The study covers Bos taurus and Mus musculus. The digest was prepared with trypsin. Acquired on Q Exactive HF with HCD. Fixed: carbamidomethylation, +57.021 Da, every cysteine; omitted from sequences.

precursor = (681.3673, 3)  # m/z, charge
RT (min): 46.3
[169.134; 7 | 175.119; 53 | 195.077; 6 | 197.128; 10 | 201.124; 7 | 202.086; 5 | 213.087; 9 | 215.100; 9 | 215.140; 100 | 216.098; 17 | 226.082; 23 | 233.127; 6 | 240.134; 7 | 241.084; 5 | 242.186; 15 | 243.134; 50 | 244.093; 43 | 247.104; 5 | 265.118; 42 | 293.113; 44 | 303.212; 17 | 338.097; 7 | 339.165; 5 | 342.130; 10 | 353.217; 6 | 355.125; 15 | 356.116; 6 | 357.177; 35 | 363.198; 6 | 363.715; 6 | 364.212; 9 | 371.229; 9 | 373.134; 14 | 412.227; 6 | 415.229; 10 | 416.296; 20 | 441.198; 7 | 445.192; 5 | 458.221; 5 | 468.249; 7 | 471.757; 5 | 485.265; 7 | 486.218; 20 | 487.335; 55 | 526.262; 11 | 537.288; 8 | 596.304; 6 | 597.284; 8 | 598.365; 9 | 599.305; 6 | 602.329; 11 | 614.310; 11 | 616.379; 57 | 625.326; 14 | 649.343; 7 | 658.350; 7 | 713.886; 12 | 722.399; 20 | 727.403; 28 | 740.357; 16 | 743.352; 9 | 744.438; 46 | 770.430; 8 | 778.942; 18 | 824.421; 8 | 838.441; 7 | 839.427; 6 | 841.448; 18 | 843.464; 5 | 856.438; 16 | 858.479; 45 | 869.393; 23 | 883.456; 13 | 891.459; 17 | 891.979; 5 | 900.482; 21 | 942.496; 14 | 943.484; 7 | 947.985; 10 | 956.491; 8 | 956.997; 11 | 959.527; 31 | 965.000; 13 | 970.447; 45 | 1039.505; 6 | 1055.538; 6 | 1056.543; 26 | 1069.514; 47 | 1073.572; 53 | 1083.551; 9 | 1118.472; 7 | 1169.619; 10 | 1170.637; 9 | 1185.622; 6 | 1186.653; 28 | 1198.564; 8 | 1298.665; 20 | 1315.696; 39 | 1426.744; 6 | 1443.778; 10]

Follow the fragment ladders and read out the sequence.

The precursor appears at m/z 681.3673 with charge 3+; its neutral mass is 2041.080 Da.

The y ions, taken from the C-terminus, build up from water plus a proton (19.018):
y1 175.119: +156.101 = R
y2 303.212: +128.093 = K
y3 416.296: +113.084 = L/I
y4 487.335: +71.039 = A
y5 616.379: +129.044 = E
y6 744.438: +128.059 = Q
y7 858.479: +114.041 = N
y8 959.527: +101.048 = T
y9 1073.572: +114.045 = N
y10 1186.653: +113.081 = L/I
y11 1315.696: +129.043 = E
y12 1443.778: +128.082 = K
From the last y ion to the whole peptide (MH+): 598.31 = a gap of unknown composition

Stepping through the b ions from the N-terminus, beginning from a proton (1.007):
b2 243.134: +242.127 = possibly E + L/I, or K + N (order not shown)
b3 357.177: +114.043 = N
b4 486.218: +129.041 = E
b5 599.305: +113.087 = L/I
b6 727.403: +128.098 = K
b7 856.438: +129.035 = E
b 1298.665: +442.227 = a gap of unknown composition

Result: <242.127>NELKELNTNQEALKR, incomplete where a mass is shown. Any L could be I.

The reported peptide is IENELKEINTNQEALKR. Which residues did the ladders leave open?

- IE: calculated 242.127, observed 242.127
Total: 2041.080 Da calculated, 2041.080 Da from the precursor.

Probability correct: 0.99
Peak labels:
175.119	y1
303.212	y2
416.296	y3
487.335	y4
616.379	y5
744.438	y6
858.479	y7
959.527	y8
1073.572	y9
537.288	y9^2
1186.653	y10
1315.696	y11
658.350	y11^2
1443.778	y12
722.399	y12^2
778.942	y13^2
843.464	y14^2
900.482	y15^2
965.000	y16^2
243.134	b2
357.177	b3
486.218	b4
599.305	b5
727.403	b6
856.438	b7
485.265	b8^2
1298.665	b11
598.365	y5-H2O
363.715	y6-H2O^2
364.212	y6-NH3^2
841.448	y7-NH3
942.496	y8-NH3
471.757	y8-NH3^2
1056.543	y9-NH3
1169.619	y10-NH3
649.343	y11-H2O^2
713.886	y12-NH3^2
770.430	y13-NH3^2
891.979	y15-NH3^2
956.491	y16-NH3^2
339.165	b3-H2O
838.441	b7-H2O
215.140	a2
458.221	a4
216.098	NT internal
226.082	EN-H2O internal
242.186	LK internal
244.093	EN internal
353.217	ELK-H2O internal
355.125	ENE-H2O internal
371.229	ELK internal
373.134	ENE internal
956.997	y16-NH3^2 M+1
Probably co-isolated: YEVTEDVYTSR, 2+, precursor 681.31. Ions: b2 293.113, y3 363.198, y4 526.262, y5 625.326, y6 740.357, y8 970.447, y9 1069.514, y10 1198.564